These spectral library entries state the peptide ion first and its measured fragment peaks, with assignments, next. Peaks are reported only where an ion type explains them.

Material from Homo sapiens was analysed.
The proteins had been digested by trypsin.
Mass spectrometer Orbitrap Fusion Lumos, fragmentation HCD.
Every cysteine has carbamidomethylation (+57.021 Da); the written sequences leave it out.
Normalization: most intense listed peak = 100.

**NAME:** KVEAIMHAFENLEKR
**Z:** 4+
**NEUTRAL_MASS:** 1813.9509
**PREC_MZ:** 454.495
mz        I(rel)    Annotation
120.081   71        immonium F
175.120   77        y1
201.124   57        internal VE-CO
209.104   28        internal HA
229.119   47        internal VE
269.108   27        internal MH
303.215   100       y2
314.172   31        internal EAI
381.871   28        y9^3
405.223   24        b7^2
411.226   33        b4-NH3
432.259   93        y3
440.742   24        b8^2
468.253   29        y7^2
503.772   43        y8^2
545.344   38        y4
570.284   20        b10-NH3^2
572.302   83        y9^2
578.799   23        b10^2
637.822   39        y10^2
659.387   38        y5
672.380   23        b6
694.370   37        y11^2
729.884   48        y12^2
788.431   45        y6
794.405   49        y13^2
935.500   61        y7
1006.536  64        y8
Assignment confidence: near certain, 99%

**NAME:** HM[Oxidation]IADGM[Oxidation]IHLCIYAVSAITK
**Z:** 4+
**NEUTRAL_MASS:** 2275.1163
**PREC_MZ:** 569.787
mz        I(rel)    Annotation
129.102   7         y1-H2O
136.076   100       immonium Y
147.113   7         y1
215.140   5         internal IT
230.151   5         y2-H2O
248.161   26        y2
285.103   10        b2
329.184   8         internal AVSA
361.245   15        y3
432.284   12        y4
519.316   69        y5
519.731   14        b9^2
576.274   15        b10^2
584.250   5         b5
618.385   42        y6
656.289   86        b11^2
689.422   60        y7
712.831   52        b12^2
794.363   17        b13^2
829.882   13        b14^2
852.485   12        y8
Assignment confidence: near certain, 99%

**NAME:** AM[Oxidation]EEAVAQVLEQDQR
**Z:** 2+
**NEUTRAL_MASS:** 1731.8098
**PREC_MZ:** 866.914
mz        I(rel)    Annotation
175.119   15        y1
219.080   23        b2
277.086   7         internal M[Oxidation]E
284.125   7         b3-CH4SO
303.179   39        y2
330.131   16        internal EEA
348.125   13        b3
406.130   6         internal M[Oxidation]EE
413.169   7         b4-CH4SO
418.207   8         y3
477.167   21        b4
484.208   8         b5-CH4SO
530.194   9         b5-H2O
546.266   18        y4
548.205   18        b5
583.274   13        b6-CH4SO
647.274   14        b6
675.310   25        y5
718.312   6         b7
788.394   44        y6
887.462   36        y7
945.443   7         b9
998.500   6         y8-NH3
1015.522  30        y8
1068.543  7         y9-H2O
1069.537  8         y9-NH3
1086.558  100       y9
1185.627  35        y10
1256.665  31        y11
1385.709  12        y12
1514.745  15        y13
Assignment confidence: near certain, 99%

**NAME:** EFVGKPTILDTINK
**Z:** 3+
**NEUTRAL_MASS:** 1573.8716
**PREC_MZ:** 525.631
mz        I(rel)    Annotation
120.081   21        immonium F
129.103   46        y1-H2O
186.125   32        internal GK
244.131   6         y2-NH3
249.125   37        a2
259.109   9         b2-H2O
261.157   29        y2
277.120   11        b2
285.194   8         internal VGK
294.183   7         internal PTI-H2O
312.194   6         internal PTI
352.205   8         y6^2
374.242   11        y3
475.290   29        y4
507.798   21        y9^2
590.318   100       y5
600.357   13        y11^2
649.891   10        y12^2
703.402   51        y6
741.397   26        b7-H2O
816.487   8         y7
854.481   21        b8-H2O
1014.587  45        y9
Assignment confidence: near certain, 99%